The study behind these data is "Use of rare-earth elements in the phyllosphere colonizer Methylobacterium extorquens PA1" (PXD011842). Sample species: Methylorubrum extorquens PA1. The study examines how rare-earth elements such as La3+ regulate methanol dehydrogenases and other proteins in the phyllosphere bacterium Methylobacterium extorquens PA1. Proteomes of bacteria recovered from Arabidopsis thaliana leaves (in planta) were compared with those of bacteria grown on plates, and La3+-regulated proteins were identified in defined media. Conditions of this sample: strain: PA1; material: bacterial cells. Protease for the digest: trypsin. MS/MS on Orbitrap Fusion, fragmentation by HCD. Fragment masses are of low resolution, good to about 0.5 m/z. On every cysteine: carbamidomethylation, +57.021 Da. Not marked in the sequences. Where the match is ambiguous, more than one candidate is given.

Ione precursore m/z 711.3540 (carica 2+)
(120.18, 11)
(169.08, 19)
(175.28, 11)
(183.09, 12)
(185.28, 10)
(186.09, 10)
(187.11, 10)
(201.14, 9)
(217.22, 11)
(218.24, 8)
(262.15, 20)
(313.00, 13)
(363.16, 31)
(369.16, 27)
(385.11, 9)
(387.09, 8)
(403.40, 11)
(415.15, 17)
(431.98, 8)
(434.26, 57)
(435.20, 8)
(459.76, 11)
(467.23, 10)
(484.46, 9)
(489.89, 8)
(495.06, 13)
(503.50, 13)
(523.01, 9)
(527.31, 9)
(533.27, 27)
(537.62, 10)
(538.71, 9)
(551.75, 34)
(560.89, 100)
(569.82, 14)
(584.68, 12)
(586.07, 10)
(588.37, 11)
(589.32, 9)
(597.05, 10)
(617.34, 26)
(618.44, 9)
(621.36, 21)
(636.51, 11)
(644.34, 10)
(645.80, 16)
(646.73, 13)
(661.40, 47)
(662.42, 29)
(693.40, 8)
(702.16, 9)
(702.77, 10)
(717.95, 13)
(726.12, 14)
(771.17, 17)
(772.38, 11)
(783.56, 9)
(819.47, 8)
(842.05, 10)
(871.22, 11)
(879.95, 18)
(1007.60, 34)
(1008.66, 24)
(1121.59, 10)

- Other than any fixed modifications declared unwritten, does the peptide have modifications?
  No.

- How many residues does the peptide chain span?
  13 residues in total.

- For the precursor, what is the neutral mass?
  The expression (m/z − 1.00728) × 2 evaluates to 1420.693 Da.

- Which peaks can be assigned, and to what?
  369.16: b3
467.23: b4-NH3
527.31: y10²⁺
560.89: b10²⁺
617.34: y6
618.44: y6 isotope
621.36: b5

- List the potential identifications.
    RPDDHPSLSDLGL - very strong